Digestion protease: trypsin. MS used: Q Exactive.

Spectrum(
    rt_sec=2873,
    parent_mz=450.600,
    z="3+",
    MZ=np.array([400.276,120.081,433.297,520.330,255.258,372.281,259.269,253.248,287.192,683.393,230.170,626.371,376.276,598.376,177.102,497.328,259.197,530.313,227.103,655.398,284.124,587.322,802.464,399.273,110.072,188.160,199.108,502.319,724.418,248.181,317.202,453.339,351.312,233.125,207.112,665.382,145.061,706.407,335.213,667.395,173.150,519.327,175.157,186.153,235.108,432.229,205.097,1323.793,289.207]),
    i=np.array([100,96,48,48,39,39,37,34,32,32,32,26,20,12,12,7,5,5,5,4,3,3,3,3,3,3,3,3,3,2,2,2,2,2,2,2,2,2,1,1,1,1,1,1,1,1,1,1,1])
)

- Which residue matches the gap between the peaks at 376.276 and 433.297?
  The peaks are 57.021 apart, matching glycine (G) with residue mass 57.021.

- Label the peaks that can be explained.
  120.081	immonium F
145.061	internal SG
177.102	internal GF-CO
199.108	internal PE-CO
205.097	internal GF
207.112	internal FS-CO
227.103	internal PE
230.170	tag ion
235.108	internal FS
259.197	a1
284.124	internal PEG
287.192	b1
372.281	a2
376.276	y1
400.276	b2
433.297	y2
497.328	b3
502.319	y3-H2O
520.330	y3
598.376	a4
626.371	b4
655.398	a5
665.382	b5-H2O
667.395	y4
683.393	b5
706.407	y5-H2O
724.418	y5

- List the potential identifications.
  [TMT6plex]-GLPEGFSGK[TMT6plex]
Conf.: 99%

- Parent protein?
  Uncharacterized protein (KIW84_076665, A0A9D5A3S9, Pisum sativum), residues 86 to 94.

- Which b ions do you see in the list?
  b1, b2, b3, b4 and b5.

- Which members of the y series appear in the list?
  y1, y2, y3, y4 and y5.

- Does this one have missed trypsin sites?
  The peptide contains none.